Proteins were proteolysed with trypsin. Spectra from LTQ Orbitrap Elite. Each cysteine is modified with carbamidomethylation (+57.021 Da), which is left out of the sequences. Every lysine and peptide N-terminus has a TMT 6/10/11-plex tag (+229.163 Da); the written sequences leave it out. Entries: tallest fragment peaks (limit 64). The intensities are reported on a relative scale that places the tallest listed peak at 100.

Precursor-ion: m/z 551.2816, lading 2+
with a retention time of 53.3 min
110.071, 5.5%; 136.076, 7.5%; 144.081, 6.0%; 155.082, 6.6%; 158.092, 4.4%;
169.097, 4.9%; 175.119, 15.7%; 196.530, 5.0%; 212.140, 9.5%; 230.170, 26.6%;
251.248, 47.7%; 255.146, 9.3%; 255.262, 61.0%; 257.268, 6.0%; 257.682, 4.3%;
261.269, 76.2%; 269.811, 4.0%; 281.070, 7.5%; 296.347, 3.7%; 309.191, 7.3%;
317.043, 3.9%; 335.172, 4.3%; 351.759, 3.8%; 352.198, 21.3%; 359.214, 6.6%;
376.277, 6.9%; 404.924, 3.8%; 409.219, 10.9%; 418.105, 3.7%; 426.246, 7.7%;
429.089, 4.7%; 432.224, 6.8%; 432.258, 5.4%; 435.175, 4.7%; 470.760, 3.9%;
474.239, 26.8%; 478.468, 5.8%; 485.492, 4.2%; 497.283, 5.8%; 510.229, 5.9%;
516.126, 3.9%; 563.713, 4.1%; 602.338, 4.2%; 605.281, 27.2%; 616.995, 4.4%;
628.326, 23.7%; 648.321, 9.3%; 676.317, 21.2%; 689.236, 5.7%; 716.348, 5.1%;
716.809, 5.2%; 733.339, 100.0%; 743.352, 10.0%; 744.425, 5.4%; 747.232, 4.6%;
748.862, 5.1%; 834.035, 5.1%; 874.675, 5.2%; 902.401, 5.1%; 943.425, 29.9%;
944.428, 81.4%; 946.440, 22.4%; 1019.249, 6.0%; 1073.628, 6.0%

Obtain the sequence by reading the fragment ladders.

For precursor m/z 551.2816 and charge 2+: neutral mass 1100.549 Da.

The y series is read from the C-terminus and starts from water plus a proton (19.018):
y1 175.119: +156.101 = R
y(n) 426.246: +251.127 = a gap of unknown composition
y(n) 497.283: +71.037 = A
y(n) 628.326: +131.043 = M
y(n) 743.352: +115.026 = D
Going from the last y ion to the whole peptide (MH+): 358.20 = E with the terminal +229.16

We read the b series from the N-terminus, starting from a proton (1.007):
b1 359.214: +358.207 = E with the terminal +229.16
b2 474.239: +115.025 = D
b3 605.281: +131.042 = M
b4 676.317: +71.036 = A
b5 733.339: +57.022 = G
From the last b ion to the whole peptide (MH+, less water): 350.21 = a gap of unknown composition

Between the cleavages of b 733.339 and y 175.119, by the precursor mass: 194.11 = a gap consistent with P + P

Result: EDMAG[194.11]R, incomplete where a mass is shown.

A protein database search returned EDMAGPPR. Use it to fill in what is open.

Gap 194.11 -> PP (194.106)
Total: 1100.549 Da calculated, 1100.549 Da from the precursor.

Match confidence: secure, 99%
Assigned peaks:
b5: 733.339
b3: 605.281
b2: 474.239
whole tag: 230.170
y6: 628.326
y3-NH3: 352.198
b4: 676.317
y1: 175.119
y4-NH3: 409.219
y7: 743.352
y2-NH3: 255.146
a4: 648.321
y4: 426.246
b1: 359.214
y5: 497.283
y1-NH3: 158.092